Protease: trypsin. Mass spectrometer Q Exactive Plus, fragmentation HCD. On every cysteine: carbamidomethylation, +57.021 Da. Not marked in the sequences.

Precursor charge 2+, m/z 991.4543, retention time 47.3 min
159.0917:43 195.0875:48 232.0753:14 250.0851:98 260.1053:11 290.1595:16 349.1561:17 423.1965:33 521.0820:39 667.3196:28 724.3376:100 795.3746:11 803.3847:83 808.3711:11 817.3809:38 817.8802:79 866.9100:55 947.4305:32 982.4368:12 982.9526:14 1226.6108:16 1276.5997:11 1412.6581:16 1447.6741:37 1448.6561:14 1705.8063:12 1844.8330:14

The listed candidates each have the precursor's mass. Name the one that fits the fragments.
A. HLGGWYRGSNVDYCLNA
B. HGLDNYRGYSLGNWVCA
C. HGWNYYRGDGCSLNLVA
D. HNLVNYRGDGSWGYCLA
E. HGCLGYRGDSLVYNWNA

Best fit: B
The b and y ions that match come to 1 for A, 11 for B, 2 for C, 1 for D and 2 for E.

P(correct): 99%
Interpreted peaks:
159.0917: W immonium
195.0875: b2
232.0753: y2-H2O
250.0851: y2
260.1053: internal VC
290.1595: b3-H2O
349.1561: y3
423.1965: b4
667.3196: b12++
724.3376: b13++
808.3711: b14-H2O++
817.3809: b14++
866.9100: b15++
982.4368: p-H2O++
982.9526: p-NH3++
1276.5997: b11
1447.6741: b13
1844.8330: y16